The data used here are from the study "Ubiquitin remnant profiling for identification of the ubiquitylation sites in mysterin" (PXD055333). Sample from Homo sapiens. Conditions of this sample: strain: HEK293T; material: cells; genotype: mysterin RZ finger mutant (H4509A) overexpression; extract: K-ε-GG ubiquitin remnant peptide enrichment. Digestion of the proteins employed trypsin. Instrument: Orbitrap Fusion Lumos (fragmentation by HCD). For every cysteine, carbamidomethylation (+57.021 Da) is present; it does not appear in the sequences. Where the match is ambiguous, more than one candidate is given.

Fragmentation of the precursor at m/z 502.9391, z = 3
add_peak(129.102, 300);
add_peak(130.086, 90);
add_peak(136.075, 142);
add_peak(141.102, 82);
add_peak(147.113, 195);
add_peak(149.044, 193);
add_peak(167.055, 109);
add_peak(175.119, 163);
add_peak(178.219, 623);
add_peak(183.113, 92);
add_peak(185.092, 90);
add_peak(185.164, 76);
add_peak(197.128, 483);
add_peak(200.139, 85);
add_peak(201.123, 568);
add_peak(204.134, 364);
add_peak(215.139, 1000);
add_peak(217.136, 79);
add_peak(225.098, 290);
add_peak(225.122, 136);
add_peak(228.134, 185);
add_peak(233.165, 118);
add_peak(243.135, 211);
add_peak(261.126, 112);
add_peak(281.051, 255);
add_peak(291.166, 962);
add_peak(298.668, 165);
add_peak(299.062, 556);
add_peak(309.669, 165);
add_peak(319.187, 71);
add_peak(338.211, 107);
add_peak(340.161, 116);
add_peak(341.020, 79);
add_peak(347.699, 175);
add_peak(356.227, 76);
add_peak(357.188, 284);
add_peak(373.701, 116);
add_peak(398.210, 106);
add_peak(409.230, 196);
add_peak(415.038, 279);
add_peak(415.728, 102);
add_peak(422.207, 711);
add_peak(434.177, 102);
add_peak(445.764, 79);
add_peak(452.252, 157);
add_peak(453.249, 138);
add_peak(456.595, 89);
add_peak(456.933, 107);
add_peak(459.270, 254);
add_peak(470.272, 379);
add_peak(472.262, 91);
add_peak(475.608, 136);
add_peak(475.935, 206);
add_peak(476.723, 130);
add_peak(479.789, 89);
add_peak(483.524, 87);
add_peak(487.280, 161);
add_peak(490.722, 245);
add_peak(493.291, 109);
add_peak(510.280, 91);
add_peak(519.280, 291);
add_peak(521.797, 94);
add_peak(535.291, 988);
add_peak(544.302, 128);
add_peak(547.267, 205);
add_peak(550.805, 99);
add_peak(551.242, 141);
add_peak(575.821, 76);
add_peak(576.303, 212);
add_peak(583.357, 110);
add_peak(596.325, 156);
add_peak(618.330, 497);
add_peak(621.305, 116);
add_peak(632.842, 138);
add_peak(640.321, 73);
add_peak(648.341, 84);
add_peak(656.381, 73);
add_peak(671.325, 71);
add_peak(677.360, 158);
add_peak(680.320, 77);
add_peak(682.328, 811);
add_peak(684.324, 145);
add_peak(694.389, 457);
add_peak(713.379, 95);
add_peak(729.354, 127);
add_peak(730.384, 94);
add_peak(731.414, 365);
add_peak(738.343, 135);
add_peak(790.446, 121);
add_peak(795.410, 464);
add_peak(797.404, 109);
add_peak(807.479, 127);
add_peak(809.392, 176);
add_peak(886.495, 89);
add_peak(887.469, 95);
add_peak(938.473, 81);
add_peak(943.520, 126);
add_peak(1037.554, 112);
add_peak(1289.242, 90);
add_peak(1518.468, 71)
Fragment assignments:
y1 +K: 147.113
y2 +G: 204.134
y3 +S: 291.166
y4 +M: 422.207
y5 +L: 535.291
y6 +M[Oxidation]: 682.328
y7 +L: 795.410
y7++: 398.210
y8 +K[GG]: 1037.554
y8++: 519.280
y9++ +N: 576.303
y10++ +L: 632.842
b2 +EL: 243.135
y1-H2O: 129.102
y1-NH3: 130.086
y6-CH4SO: 618.330
y7-CH4SO: 731.414
y8-CH4SO++: 487.280
y8-H2O++: 510.280
y9-CH4SO++: 544.302
b2-H2O: 225.122
b3-H2O: 338.211
b4-H2O: 452.252
b5-H2O: 694.389
b5-H2O++: 347.699
b6-H2O: 807.479
a2: 215.139
int LNK[GG]: 470.272
int LLNK[GG]: 583.357
Leading candidate: ELLNK[GG]LM[Oxidation]LMSGK (0.99)
Modifications: a diglycine remnant of ubiquitin on K5 and oxidation on M7
Molecular formula: C64H115N17O20S2
Calculated mass: 1505.7946 Da
Cleavages seen: 10 of 11
Taxon: Homo sapiens
Observed mass: 1505.795 Da
Order not fixed by the main ion series: E1-L2